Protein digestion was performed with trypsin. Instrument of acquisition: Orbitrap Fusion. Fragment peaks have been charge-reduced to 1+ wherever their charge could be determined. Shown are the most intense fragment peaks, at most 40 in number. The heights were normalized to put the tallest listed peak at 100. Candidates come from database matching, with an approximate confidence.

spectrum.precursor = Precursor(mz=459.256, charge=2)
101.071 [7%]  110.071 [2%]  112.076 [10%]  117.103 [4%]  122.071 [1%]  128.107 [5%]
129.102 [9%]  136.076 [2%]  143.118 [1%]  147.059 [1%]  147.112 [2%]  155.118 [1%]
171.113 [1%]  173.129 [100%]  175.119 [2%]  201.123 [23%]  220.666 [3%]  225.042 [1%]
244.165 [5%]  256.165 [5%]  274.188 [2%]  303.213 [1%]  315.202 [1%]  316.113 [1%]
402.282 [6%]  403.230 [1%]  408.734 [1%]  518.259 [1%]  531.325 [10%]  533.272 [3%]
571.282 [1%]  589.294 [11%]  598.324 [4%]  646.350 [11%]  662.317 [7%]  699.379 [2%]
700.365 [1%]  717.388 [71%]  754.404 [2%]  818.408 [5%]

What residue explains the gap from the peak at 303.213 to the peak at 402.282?
With a residue mass of 99.068, valine (V) matches the gap of 99.069.

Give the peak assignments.
147.112 y1; 303.213 y2; 402.282 y3; 531.325 y4; 646.350 y5; 717.388 y6; 408.734 y7++; 201.123 b2; 129.102 y1-H2O; 699.379 y6-H2O; 700.365 y6-NH3; 173.129 a2; 244.165 a3; 143.118 internal VA-CO; 171.113 internal VA; 316.113 internal ADE

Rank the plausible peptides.
TVADEVRK, probability 0.99

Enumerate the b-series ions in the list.
b2.

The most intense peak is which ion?
The m/z 173.129 peak is a2, meaning the first 2 residues (TV), charge 1+, minus CO.